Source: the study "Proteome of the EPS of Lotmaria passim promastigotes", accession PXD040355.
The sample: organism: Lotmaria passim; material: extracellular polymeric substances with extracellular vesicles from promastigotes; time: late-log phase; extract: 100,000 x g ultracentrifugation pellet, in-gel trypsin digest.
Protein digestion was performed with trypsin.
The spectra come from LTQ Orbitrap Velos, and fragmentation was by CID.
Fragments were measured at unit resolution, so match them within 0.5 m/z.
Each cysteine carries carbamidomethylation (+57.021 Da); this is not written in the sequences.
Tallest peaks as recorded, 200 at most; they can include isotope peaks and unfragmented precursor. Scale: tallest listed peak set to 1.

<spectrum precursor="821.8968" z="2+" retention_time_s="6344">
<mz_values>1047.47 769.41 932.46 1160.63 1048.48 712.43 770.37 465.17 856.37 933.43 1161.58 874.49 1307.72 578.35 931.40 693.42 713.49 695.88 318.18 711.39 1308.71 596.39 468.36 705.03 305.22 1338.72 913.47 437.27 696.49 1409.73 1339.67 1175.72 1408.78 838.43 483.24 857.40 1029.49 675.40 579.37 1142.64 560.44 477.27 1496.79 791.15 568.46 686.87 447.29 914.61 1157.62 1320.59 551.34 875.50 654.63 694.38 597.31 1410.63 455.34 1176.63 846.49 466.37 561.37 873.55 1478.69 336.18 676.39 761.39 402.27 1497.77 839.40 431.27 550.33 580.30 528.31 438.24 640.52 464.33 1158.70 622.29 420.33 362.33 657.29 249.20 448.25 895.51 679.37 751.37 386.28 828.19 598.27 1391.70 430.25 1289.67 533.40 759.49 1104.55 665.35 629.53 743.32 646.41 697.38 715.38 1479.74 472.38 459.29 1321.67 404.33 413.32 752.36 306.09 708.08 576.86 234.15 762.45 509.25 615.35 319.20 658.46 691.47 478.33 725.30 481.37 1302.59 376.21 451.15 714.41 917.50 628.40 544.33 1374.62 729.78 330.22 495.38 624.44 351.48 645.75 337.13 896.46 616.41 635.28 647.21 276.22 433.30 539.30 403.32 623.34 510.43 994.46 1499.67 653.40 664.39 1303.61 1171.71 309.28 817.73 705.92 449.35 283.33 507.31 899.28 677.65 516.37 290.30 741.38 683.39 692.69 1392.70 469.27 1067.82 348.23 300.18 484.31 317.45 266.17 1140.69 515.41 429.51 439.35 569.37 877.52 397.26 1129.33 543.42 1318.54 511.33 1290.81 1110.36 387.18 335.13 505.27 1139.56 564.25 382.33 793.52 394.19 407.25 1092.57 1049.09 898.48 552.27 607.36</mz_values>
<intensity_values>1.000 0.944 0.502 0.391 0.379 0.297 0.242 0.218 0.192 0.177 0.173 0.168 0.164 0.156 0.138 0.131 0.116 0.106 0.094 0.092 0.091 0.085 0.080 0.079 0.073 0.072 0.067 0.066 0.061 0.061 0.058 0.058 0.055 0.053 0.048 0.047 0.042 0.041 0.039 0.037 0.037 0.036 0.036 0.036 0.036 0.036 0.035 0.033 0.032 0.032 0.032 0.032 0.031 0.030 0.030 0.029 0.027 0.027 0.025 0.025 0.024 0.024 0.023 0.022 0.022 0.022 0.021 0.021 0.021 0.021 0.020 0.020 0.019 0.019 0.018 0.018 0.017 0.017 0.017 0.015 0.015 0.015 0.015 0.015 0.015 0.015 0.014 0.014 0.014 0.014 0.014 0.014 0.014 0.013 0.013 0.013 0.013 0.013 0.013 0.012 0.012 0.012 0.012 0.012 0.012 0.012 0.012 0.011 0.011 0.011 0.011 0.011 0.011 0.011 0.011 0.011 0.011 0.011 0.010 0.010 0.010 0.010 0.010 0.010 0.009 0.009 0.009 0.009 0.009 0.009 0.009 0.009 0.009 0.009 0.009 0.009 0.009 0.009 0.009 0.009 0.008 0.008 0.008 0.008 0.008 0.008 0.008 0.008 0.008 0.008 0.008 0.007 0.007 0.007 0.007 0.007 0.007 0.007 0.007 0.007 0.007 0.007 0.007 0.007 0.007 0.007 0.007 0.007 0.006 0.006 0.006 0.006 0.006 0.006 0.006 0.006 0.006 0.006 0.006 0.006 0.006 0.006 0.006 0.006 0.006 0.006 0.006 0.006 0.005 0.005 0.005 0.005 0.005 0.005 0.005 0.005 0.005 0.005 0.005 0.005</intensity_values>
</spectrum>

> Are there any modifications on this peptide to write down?
The answer is no.

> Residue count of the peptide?
It contains 14 residues.

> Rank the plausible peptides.
#1 SFTFIDYGPFYASK	99%

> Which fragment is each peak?
y9	1047.47
y7	769.41
y8	932.46
y10	1160.63
y9 M+1	1048.48
y6	712.43
y7 M+1	770.37
b4-H2O	465.17
b7-H2O	856.37
y8 M+1	933.43
y10 M+1	1161.58
b7	874.49
y11	1307.72
b5-H2O	578.35
b8	931.40
b6-H2O	693.42
y6 M+1	713.49
y12-H2O^2	695.88
b3-H2O	318.18
b6	711.39
y11 M+1	1308.71
b5	596.39
y4	468.36
y12^2	705.03
y3	305.22
b11	1338.72
b8-H2O	913.47
b12	1409.73
b11 M+1	1339.67
b10	1175.72
y12	1408.78
b4	483.24
b7-H2O M+1	857.40
y9-H2O	1029.49
y10-H2O	1142.64
b13	1496.79
a5	568.46
b8-H2O M+1	914.61
b10-H2O	1157.62
b11-H2O	1320.59
b7 M+1	875.50
b12 M+1	1410.63
a4	455.34
b10 M+1	1176.63
a7	846.49
b13-H2O	1478.69
b3	336.18
b13 M+1	1497.77
b10-H2O M+1	1158.70
b13-H2O M+1	1479.74
b11-H2O M+1	1321.67
y4 M+1	469.27
b4 M+1	484.31

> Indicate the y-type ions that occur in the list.
y3, y4, y6, y7, y8, y9, y10, y11 and y12.

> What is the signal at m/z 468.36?
m/z 468.36 is identified as y4, representing the last 4 residues (YASK), charge 1+.

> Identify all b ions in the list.
b3, b4, b5, b6, b7, b8, b10, b11, b12 and b13.

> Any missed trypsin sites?
No missed cleavages.